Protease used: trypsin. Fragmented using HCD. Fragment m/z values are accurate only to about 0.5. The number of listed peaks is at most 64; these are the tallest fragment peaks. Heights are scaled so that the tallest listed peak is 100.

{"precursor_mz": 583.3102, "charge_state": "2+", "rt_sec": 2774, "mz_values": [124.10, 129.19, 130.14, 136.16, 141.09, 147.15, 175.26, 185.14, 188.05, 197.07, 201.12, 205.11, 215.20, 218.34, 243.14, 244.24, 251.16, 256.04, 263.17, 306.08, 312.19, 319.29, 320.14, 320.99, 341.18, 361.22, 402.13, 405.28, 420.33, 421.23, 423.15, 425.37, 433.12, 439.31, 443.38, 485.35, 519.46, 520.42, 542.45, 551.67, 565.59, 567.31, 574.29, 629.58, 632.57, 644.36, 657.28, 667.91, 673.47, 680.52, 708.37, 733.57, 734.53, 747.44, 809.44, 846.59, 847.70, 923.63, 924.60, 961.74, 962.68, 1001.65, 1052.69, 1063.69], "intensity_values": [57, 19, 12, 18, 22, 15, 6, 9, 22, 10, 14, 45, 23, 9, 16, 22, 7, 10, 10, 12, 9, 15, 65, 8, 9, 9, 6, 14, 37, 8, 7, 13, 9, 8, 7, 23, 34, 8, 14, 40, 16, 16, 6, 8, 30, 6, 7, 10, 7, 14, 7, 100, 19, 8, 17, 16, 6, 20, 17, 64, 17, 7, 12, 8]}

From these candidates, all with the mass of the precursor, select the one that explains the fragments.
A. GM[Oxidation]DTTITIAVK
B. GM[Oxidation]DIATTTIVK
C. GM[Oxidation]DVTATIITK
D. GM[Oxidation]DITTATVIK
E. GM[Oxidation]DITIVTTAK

Candidate E: GM[Oxidation]DITIVTTAK. Matched b and y ion counts: 7 for A, 7 for B, 8 for C, 8 for D and 12 for E.

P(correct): 99%
Peaks accounted for:
y1-H2O 129.19
y1 147.15
b2 205.11
y2 218.34
y5-H2O++ 251.16
y3 319.29
b3 320.14
a4 405.28
y4 420.33
y4 isotope 421.23
b4 433.12
y5 519.46
y5 isotope 520.42
precursor-H2O++ 574.29
y6 632.57
y7 733.57
y7 isotope 734.53
y8 846.59
y8 isotope 847.70
y9 961.74
y9 isotope 962.68
b10-H2O 1001.65